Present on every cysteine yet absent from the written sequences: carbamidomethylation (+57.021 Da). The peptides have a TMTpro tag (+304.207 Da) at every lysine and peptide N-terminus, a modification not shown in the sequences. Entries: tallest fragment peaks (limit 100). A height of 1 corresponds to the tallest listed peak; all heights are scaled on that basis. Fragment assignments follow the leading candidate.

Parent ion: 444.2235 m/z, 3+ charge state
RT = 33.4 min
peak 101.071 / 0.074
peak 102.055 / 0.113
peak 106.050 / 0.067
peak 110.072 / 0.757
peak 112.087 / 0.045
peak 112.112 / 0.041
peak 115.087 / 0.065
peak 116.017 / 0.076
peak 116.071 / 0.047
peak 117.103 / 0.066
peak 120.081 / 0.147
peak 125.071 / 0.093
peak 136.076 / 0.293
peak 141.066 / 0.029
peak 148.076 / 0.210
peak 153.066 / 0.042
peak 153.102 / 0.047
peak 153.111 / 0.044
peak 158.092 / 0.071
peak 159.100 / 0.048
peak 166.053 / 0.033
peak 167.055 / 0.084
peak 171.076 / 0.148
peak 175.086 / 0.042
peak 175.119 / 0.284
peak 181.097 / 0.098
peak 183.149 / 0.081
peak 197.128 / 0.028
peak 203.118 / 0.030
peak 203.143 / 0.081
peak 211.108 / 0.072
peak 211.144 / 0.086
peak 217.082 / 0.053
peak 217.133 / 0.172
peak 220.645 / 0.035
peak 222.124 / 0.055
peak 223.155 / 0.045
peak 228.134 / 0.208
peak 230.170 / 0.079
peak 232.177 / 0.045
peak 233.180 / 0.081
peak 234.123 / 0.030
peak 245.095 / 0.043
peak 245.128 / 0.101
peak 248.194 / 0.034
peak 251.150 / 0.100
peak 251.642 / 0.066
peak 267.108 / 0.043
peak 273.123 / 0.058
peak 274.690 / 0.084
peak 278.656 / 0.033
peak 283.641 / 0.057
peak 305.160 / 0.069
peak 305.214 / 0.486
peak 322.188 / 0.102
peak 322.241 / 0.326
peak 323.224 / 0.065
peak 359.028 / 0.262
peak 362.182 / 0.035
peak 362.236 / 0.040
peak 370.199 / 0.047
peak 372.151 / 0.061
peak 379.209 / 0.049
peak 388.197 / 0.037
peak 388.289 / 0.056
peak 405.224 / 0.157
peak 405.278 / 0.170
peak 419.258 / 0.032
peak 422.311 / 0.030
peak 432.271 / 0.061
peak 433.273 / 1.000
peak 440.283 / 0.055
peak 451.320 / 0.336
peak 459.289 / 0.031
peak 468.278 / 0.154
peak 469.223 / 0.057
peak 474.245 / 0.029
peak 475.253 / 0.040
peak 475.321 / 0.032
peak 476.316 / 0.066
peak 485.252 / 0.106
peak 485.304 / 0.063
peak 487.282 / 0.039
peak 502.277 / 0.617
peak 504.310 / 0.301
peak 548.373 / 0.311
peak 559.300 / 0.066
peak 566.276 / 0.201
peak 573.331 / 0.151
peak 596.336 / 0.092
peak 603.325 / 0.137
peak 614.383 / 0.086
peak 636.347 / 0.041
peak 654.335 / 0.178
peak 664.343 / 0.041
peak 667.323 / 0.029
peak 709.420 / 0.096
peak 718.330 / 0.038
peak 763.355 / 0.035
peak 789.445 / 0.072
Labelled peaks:
101.071  immonium Q
112.087  immonium R-NH3
120.081  immonium F
158.092  y1-NH3+
175.119  y1+
251.642  y4-CH4SO++
283.641  y4++
305.160  y2-NH3+
305.214  cleaved tag
322.188  y2+
405.224  y3-CH4SO+
405.278  a1+
433.273  b1+
469.223  y3+
476.316  a2+
487.282  b2-NH3+
502.277  y4-CH4SO+
504.310  b2+
566.276  y4+
603.325  y5-CH4SO+
636.347  a3+
664.343  b3+
667.323  y5+
763.355  y6-CH4SO+
Plausible peptides:
  QACTPM(ox)FR - near certain
Chemical formula: C50[13C]7H92N14[15N]2O16S2
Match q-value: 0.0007
Organism: Homo sapiens
Precursor neutral mass: 1329.649 Da
Residues the ladder does not order: none

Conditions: Source species: Homo sapiens. Time-resolved IMPRINTS-CETSA was used to profile changes in protein thermal stability and abundance in HEK293 cells treated with urolithin. Cells from three biological replicates treated with DMSO or urolithin for 30 min, 2 h, 6 h and 12 h were heated and multiplexed with TMT16 labels, and each multiplex was fractionated before LC-MS. Experimental condition: strain: HEK293; material: cells; fraction: 8. Protease used: trypsin. Measured on Q Exactive (HCD).